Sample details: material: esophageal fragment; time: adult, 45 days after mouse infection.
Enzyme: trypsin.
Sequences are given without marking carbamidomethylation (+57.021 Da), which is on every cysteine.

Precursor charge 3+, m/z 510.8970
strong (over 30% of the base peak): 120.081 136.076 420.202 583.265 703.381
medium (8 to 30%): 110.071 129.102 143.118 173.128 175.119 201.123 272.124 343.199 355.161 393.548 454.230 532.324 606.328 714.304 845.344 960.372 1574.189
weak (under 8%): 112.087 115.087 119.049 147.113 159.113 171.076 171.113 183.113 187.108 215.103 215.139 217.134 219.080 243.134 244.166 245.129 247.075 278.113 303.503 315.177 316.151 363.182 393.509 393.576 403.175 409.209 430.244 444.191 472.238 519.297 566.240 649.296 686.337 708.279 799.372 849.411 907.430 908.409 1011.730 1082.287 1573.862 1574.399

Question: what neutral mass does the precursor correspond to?
1529.669 Da, found by subtracting 1.00728 from the m/z and multiplying the difference by 3.

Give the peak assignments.
175.119: y1, 363.182: y3, 420.202: y4, 583.265: y5, 714.304: y6, 845.344: y7, 960.372: y8, 272.124: b3, 472.238: b5, 686.337: b7, 403.175: y4-NH3, 566.240: y5-NH3, 454.230: b5-H2O, 799.372: b8-H2O, 129.102: a2, 173.128: internal VT-CO, 183.113: internal VT-H2O, 187.108: internal DV-CO, 201.123: internal VT, 215.103: internal DV, 219.080: internal DM-CO, 247.075: internal DM, 278.113: internal YGG, 316.151: internal DVT, 112.087: Imm-R-NH3, 136.076: Imm-Y

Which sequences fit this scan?
VGDVTVDMMYGGMR, 0.98

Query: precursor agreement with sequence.
The deviation from the calculated m/z of 510.8965 is +1.0 ppm.